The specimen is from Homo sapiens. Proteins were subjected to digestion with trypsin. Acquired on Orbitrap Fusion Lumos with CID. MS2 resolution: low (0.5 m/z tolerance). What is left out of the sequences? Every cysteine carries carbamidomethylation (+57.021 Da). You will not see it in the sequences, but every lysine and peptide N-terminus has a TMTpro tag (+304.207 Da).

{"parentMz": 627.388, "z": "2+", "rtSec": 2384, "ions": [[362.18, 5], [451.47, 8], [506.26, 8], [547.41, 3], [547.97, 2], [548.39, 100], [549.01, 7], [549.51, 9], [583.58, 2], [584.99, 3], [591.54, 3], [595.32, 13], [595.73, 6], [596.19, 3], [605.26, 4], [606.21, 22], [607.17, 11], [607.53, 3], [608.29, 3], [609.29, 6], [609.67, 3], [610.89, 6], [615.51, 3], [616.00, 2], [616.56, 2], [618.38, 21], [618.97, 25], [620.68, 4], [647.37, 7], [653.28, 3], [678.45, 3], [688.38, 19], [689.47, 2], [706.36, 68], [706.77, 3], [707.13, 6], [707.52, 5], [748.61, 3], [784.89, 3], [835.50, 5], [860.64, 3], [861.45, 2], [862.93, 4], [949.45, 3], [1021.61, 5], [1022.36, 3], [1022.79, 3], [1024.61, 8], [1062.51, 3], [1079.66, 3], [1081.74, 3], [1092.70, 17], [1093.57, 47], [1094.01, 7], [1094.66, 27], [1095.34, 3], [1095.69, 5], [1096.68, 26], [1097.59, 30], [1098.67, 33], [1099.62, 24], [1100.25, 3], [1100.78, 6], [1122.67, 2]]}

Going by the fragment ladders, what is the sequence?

The precursor is at m/z 627.388, its charge is 2+, and its neutral mass is 1252.761 Da.

With water plus a proton (19.018) as the starting point, the y ladder from the C-terminus reads:
y2 548.39: +529.37 = a gap (could be K(+304.21) + P, in either order)
y3 647.37: +98.98 = V
y5 835.50: +188.13 = a gap (could be G + M, or S + T, in either order)
Remainder from the last y ion to MH+: 418.27 = a mass that would fit N, or G + G, after taking off the terminal +304.21

b ions read from the N-terminal end; the starting point is a proton (1.007):
b1 362.18: +361.17 = G with the terminal +304.21
b3 506.26: +144.08 = a gap (could be G + S, in either order)
b5 706.36: +200.10 = a gap (could be A + E, or L/I + S, or T + V, in either order)
What is left from the last b ion to MH+ less water: 529.40 = a gap (could be K(+304.21) + P, in either order)

The complement of y 835.50 lies 57.10 from b 362.18: G
The complement of y 835.50 lies 86.98 from b 506.26: S
The complement of y 647.37 lies 101.15 from b 506.26: T

Putting the steps together: GGSTV[529.37]. This is not a full sequence.

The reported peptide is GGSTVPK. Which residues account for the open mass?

Gap 529.37 -> PK[TMTpro] (529.355)
Its calculated mass is 1252.764 Da, and the precursor gives 1252.761.

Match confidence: 0.99
Peaks accounted for: b1 362.18, b3 506.26, y2 548.39, precursor-H2O^2+ 618.38, y3 647.37, b5-H2O 688.38, b5-H2O iso1 689.47, b5 706.36, y5 835.50